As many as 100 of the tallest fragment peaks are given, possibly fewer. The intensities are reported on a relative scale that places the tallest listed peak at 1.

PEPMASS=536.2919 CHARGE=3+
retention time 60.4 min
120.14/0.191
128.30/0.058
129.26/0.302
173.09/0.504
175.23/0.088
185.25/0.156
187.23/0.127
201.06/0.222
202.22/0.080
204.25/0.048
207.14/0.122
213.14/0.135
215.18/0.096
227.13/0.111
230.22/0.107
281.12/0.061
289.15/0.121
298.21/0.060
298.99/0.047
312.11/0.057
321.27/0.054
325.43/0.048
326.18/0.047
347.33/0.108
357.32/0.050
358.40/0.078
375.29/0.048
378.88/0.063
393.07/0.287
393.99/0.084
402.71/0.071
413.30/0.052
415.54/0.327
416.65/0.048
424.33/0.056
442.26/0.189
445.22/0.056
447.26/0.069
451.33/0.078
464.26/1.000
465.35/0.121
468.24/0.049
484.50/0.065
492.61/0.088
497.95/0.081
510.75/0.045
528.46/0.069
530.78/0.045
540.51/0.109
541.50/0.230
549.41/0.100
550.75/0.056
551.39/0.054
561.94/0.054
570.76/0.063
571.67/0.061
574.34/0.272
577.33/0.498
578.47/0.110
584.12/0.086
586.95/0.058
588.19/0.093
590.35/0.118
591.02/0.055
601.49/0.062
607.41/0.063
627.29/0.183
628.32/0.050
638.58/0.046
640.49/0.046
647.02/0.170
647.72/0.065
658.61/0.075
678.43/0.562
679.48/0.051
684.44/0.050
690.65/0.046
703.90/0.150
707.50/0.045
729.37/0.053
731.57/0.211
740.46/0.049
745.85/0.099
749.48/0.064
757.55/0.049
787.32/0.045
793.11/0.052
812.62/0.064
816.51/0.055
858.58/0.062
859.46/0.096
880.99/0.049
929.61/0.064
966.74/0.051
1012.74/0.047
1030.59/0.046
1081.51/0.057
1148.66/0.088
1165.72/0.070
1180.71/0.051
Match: VTKLPDGFATIAMSR - 0.99
PTMs: none | Formula: C71H119N19O21S | Calculated monoisotopic mass: 1605.8549 Da | Precursor error: -0.6 ppm | Share of listed intensity explained: 43% | Backbone bonds with an ion: 8 of 14 | Taxon: Methylorubrum extorquens | Neutral mass: 1605.854 Da | Order taken from the database: V1-T2, K3-L4, P5-F8, M13-S14
Interpreted peaks: 120.14: Imm-F; 173.09: a2+; 175.23: y1+; 201.06: b2+; 289.15: y5++; 347.33: b7-H2O++; 393.07: y3+; 393.99: y3+ 13C; 424.33: b4-H2O+; 442.26: b4+; 464.26: y4+; 574.34: y11-H2O++; 577.33: y5+; 578.47: y5+ 13C; 678.43: y6+; 679.48: y6+ 13C; 703.90: y13++; 745.85: y14-NH3++ or y14-H2O++; 749.48: y7+; 858.58: b8+; 929.61: b9+; 1030.59: b10+

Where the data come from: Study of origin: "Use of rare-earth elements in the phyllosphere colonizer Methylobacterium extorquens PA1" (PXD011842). Source organism: Methylorubrum extorquens PA1. Sample conditions: strain: PA1; material: bacterial cells. Proteolysis: trypsin. Spectra were acquired by HCD fragmentation; the instrument was Orbitrap Fusion. Expect fragment mass errors of up to 0.5 m/z.